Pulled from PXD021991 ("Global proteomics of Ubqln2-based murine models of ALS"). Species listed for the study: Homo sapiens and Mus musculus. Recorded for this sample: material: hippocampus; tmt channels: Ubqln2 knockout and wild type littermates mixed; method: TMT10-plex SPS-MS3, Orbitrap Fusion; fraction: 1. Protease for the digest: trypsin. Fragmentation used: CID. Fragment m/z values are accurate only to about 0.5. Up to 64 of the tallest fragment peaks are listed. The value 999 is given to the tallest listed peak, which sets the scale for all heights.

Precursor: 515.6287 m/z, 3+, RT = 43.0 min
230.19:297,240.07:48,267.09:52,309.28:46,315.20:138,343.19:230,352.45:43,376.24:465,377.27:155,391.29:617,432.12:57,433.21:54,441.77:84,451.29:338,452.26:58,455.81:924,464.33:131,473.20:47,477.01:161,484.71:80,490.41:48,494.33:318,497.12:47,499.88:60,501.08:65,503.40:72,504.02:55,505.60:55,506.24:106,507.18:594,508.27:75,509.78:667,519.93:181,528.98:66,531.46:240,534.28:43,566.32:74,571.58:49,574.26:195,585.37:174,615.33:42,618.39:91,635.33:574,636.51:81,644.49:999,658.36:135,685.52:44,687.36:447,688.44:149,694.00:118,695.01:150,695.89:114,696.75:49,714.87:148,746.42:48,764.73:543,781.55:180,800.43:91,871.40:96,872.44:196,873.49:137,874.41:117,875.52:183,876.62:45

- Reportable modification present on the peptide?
  Yep: a TMT 6/10/11-plex tag on the N-terminus and a TMT 6/10/11-plex tag on K9.

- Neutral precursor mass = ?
  Multiplying (m/z − 1.00728) by 3 gives a neutral mass of 1543.864 Da.

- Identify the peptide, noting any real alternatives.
  1. (tmt)-MAVLHEQMK(tmt) 99%

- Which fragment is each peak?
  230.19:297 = unknown,240.07:48 = unknown,267.09:52 = unknown,309.28:46 = unknown,315.20:138 = unknown,343.19:230 = unknown,352.45:43 = unknown,376.24:465 = y1+,377.27:155 = y1+ iso1,391.29:617 = b5++,432.12:57 = unknown,433.21:54 = unknown,441.77:84 = unknown,451.29:338 = y5++,452.26:58 = unknown,455.81:924 = b6++,464.33:131 = unknown,473.20:47 = unknown,477.01:161 = unknown,484.71:80 = unknown,490.41:48 = y2-NH3+,494.33:318 = unknown,497.12:47 = unknown,499.88:60 = unknown,501.08:65 = unknown,503.40:72 = a3+,504.02:55 = unknown,505.60:55 = unknown,506.24:106 = unknown,507.18:594 = y2+,508.27:75 = y2+ iso1,509.78:667 = p-H2O+++,519.93:181 = b7++,528.98:66 = unknown,531.46:240 = b3+,534.28:43 = unknown,566.32:74 = unknown,571.58:49 = unknown,574.26:195 = unknown,585.37:174 = b8++,615.33:42 = unknown,618.39:91 = y3-NH3+,635.33:574 = y3+,636.51:81 = y3+ iso1,644.49:999 = b4+,658.36:135 = unknown,685.52:44 = unknown,687.36:447 = unknown,688.44:149 = unknown,694.00:118 = unknown,695.01:150 = unknown,695.89:114 = unknown,696.75:49 = unknown,714.87:148 = unknown,746.42:48 = unknown,764.73:543 = y4+,781.55:180 = b5+,800.43:91 = unknown,871.40:96 = unknown,872.44:196 = unknown,873.49:137 = unknown,874.41:117 = unknown,875.52:183 = unknown,876.62:45 = unknown